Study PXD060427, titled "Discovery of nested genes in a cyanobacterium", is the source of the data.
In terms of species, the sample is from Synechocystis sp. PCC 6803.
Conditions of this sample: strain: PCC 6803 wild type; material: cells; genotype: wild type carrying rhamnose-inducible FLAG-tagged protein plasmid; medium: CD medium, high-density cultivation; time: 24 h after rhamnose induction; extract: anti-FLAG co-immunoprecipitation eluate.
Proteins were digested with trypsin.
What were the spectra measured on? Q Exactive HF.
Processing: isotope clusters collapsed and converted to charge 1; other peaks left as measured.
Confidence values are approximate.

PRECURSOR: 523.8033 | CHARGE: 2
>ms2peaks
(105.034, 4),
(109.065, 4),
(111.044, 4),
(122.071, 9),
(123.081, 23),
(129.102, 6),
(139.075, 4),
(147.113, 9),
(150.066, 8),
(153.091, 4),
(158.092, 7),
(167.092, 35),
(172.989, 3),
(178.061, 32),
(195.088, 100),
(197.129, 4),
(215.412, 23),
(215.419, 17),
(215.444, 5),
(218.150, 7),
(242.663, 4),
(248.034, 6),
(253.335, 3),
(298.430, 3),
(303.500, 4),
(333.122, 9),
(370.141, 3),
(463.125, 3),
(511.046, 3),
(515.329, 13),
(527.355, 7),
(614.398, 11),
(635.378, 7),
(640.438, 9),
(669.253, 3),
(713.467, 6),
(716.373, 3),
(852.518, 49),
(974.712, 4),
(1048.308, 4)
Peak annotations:
- y1-H2O, 129.102
- y1, 147.113
- a2, 167.092
- b2, 195.088
- int(PV), 197.129
- y2, 218.150
- y5, 527.355
- int(PDLPVI), 635.378
- y6, 640.438
- b7, 716.373
- y8, 852.518
Peptide: GHPDLPVIAK
Posterior probability: 99%
Competing matches: nothing close
Modifications: none; Cleavages seen: 6 of 9; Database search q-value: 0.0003; Taxon: Synechocystis sp.; Precursor neutral mass: 1045.592 Da; Order not shown by the fragments: G1-H2, P3-D4, P6-V7